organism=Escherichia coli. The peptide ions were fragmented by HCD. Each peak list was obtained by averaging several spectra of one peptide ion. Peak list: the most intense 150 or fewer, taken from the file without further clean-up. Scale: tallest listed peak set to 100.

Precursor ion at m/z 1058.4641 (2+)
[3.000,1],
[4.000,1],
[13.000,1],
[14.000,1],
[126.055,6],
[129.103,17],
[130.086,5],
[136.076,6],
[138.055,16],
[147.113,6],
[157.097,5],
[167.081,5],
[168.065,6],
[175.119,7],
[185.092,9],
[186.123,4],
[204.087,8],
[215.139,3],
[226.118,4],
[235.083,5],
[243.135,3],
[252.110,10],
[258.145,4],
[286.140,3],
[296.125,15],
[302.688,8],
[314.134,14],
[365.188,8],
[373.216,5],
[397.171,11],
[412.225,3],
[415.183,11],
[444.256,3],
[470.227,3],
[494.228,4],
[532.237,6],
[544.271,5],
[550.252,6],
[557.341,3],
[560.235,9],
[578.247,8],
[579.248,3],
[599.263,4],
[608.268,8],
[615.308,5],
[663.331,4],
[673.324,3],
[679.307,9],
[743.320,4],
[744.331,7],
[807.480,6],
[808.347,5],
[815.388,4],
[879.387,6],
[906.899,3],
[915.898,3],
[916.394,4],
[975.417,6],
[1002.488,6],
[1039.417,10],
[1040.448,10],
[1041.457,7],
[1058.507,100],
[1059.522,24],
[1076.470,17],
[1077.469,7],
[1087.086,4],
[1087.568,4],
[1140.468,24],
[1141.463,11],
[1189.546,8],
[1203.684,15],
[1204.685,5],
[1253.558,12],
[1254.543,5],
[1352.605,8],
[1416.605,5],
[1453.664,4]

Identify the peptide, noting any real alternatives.
#1 N[+0.9840]GLPSETYITC[+57.0215]AEANEM[+15.9949]AK (high, 99%)

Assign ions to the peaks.
129.103 y1-18, 130.086 y1-17, 136.076 immonium Y, 147.113 y1, 258.145 a3, 286.140 b3, 296.125 PSE-18 internal, 314.134 PSE internal, 365.188 y3, 415.183 PSET internal, 470.227 b5, 494.228 y4, 544.271 y5-64, 578.247 PSETY internal, 579.248 PSETY internal+i, 599.263 b6, 608.268 y5, 615.308 y6-64, 679.307 y6, 808.347 y7, 815.388 y8-64, 879.387 y8, 906.899 y16-18(2+), 915.898 y16(2+), 916.394 y16(2+)+i, 975.417 y9-64, 1039.417 y9, 1076.470 y10-64, 1077.469 y10-64+i, 1140.468 y10, 1141.463 y10+i, 1189.546 y11-64, 1253.558 y11, 1254.543 y11+i, 1352.605 y12-64, 1416.605 y12, 1453.664 y13-64